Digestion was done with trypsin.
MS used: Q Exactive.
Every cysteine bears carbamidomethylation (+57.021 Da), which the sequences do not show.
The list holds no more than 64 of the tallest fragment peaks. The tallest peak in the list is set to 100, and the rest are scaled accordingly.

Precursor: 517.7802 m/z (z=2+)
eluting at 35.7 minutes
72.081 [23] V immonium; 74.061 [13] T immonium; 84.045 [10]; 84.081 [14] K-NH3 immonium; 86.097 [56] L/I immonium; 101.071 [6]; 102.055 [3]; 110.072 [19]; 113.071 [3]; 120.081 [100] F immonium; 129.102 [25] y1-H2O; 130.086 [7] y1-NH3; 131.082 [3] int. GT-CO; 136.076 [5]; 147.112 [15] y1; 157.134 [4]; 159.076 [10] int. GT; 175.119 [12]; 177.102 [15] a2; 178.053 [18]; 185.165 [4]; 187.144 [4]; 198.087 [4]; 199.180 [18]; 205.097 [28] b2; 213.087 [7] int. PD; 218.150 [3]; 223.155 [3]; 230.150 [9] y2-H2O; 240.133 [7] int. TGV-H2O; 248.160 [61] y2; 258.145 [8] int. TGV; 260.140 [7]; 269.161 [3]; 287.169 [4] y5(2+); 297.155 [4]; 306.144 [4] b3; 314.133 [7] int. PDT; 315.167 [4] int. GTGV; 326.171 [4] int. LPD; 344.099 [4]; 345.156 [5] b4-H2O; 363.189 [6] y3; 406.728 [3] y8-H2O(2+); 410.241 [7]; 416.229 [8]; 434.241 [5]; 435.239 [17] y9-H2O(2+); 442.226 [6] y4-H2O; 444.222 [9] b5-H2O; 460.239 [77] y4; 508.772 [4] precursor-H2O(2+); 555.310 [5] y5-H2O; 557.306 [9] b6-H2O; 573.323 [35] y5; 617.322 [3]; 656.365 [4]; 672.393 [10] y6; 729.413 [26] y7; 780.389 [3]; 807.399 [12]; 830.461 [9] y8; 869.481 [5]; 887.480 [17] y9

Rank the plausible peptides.
FGTGVLPDTK
Estimated confidence: confident, 99%
Could also be: none found

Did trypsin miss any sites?
Count: 0.

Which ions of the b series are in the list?
b2 and b3.